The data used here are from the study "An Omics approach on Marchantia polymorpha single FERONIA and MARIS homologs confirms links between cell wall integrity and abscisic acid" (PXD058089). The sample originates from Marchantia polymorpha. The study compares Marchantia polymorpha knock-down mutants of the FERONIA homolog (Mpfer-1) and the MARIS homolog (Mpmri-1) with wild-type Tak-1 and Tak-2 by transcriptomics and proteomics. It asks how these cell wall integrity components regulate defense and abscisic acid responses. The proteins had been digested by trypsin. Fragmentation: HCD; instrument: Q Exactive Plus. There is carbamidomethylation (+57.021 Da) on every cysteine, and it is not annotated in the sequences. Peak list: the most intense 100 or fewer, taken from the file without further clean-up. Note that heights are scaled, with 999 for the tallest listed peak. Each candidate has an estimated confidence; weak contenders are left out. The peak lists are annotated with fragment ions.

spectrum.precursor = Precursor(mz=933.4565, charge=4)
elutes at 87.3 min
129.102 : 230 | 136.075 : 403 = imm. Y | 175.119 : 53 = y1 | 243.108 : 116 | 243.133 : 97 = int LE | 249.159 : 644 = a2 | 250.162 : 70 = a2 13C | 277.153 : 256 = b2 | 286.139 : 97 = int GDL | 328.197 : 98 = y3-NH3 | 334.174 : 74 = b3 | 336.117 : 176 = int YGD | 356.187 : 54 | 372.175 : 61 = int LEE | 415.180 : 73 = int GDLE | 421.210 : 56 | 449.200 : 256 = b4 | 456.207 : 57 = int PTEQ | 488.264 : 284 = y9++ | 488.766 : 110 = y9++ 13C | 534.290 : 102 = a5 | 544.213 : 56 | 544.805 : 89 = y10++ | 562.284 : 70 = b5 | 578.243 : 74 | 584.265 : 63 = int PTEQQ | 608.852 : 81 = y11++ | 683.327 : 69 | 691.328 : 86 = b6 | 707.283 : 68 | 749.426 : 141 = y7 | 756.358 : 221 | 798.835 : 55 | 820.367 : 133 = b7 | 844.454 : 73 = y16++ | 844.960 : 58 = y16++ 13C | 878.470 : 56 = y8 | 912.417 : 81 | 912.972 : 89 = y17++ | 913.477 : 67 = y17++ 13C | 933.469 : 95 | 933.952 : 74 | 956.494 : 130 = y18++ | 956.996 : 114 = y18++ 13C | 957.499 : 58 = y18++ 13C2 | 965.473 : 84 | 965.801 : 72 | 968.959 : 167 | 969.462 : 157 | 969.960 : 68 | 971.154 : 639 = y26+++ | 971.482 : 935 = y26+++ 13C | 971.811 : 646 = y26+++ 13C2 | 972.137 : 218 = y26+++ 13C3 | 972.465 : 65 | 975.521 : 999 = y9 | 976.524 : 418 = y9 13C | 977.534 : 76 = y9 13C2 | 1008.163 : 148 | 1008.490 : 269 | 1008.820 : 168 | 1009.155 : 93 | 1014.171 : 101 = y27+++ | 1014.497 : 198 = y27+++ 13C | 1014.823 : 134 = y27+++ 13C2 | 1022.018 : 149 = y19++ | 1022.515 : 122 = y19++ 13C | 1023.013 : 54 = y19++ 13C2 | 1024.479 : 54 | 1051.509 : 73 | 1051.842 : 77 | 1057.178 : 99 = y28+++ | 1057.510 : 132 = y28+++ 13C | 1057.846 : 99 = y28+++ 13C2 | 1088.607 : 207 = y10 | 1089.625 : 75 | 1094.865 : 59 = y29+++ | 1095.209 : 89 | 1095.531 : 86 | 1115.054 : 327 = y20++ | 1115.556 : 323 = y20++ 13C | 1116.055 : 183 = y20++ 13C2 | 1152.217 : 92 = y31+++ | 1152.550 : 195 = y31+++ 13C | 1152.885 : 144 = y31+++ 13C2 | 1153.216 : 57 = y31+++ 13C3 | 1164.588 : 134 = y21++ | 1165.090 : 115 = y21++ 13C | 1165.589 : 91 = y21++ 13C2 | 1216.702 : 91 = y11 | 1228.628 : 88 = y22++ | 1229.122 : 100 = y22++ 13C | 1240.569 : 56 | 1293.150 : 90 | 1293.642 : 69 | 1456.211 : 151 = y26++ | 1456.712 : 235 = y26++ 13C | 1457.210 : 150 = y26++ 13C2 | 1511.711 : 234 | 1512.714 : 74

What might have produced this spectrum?
* LYGDLEEPTEQQVWMSHGDEAVKLPEGFTVVAR	near certain

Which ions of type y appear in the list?
y1, y7, y8, y9, y10, y11, y16, y17, y18, y19, y20, y21, y22, y26, y27, y28, y29 and y31.

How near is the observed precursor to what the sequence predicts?
m/z (calc) = 933.4569; error = -0.4 ppm.